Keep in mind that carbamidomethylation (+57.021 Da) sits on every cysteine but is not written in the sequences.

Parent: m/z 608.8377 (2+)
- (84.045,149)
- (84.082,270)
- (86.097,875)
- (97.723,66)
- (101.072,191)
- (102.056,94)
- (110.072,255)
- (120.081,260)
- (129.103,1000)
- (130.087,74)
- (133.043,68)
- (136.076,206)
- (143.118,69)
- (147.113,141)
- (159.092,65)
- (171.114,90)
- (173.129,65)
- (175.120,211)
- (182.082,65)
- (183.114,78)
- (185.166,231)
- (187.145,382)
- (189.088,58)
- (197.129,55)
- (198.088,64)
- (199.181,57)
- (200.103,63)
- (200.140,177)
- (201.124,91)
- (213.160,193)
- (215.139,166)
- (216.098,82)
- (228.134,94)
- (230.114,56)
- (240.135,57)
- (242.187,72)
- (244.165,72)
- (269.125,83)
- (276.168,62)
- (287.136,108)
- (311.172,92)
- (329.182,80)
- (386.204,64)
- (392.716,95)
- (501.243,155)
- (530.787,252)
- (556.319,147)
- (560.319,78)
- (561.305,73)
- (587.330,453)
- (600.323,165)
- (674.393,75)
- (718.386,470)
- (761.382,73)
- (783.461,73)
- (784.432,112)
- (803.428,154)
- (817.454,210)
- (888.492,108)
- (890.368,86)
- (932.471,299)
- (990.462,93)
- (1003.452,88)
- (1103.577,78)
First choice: IGGTAVGTGLNTR (0.99)
Mods: none; Theoretical neutral mass: 1215.6571 Da; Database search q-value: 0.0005; Neutral mass: 1215.661 Da; Cleavage: one end was not made by the enzyme; Residues whose order the peaks leave open: G9-N11
Fragment assignments:
m/z 86.10: imm L/I
m/z 718.39: y7
m/z 175.12: y1
m/z 817.45: y8
m/z 200.14: a3
m/z 600.32: precursor-NH3^2+
m/z 556.32: b7
m/z 888.49: y9
m/z 287.14: internal GGTA
m/z 228.13: b3
m/z 311.17: b4-H2O
m/z 171.11: b2
m/z 216.10: internal GGT
m/z 329.18: b4
m/z 1103.58: y12
m/z 560.32: y5
m/z 143.12: a2
m/z 386.20: internal TGLN
m/z 198.09: internal GGT-H2O
m/z 276.17: y2
m/z 230.11: internal GTA

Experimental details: Sample from Nematostella vectensis. Proteins were cut into peptides with trypsin. Acquisition: HCD on Q Exactive.